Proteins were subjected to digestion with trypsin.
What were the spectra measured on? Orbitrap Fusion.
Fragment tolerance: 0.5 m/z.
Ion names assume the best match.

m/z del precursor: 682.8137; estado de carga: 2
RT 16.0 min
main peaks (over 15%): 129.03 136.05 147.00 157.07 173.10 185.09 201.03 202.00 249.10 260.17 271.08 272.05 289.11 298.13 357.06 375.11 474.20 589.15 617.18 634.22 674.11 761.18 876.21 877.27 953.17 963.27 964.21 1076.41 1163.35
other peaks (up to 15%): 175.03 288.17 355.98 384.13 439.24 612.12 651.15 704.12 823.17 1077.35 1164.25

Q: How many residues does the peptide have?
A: 13 amino acid residues.

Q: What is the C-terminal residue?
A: Lysine [K].

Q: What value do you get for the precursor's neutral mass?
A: Multiplying (m/z − 1.00728) by 2 gives a neutral mass of 1363.613 Da.

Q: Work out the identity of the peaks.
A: 147.00 is y1 +K, 260.17 is y2 +L, 375.11 is y3 +D, 474.20 is y4 +V, 589.15 is y5 +D, 704.12 is y6 +D, 761.18 is y7 +G, 876.21 is y8 +D, 963.27 is y9 +S, 1076.41 is y10 +L, 1163.35 is y11 +S, 202.00 is b2 +SN, 289.11 is b3 +S, 129.03 is y1-18, 357.06 is y3-18, 185.09 is b2-17, 271.08 is b3-18, 384.13 is b4-18, 877.27 is y8 13C, 964.21 is y9 13C, 1077.35 is y10 13C, 1164.25 is y11 13C

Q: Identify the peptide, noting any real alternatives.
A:
#1 SNSLSDGDDVDLK: firm, 99%

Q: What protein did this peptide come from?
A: Transcription initiation factor TFIID subunit 11 (Taf11, P49906, Drosophila melanogaster), residues 12 to 24.

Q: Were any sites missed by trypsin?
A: Count: 0.

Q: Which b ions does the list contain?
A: b2 and b3.